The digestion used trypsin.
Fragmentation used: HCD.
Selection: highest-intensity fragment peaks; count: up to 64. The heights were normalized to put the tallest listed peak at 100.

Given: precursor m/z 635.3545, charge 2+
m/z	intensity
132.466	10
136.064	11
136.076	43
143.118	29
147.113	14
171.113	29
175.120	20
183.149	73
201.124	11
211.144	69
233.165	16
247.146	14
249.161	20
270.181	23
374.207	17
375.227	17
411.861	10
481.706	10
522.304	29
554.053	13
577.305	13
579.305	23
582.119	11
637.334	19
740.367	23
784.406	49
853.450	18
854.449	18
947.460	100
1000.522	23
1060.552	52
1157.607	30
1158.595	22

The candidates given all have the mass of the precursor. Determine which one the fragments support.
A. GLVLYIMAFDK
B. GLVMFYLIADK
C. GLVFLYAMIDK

C - GLVFLYAMIDK.

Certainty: high
Peak labels:
* 136.076 = Y immonium
* 143.118 = a2
* 147.113 = y1
* 171.113 = b2
* 270.181 = b3
* 375.227 = y3
* 577.305 = y5
* 740.367 = y6
* 853.450 = y7
* 854.449 = y7 isotope
* 1000.522 = y8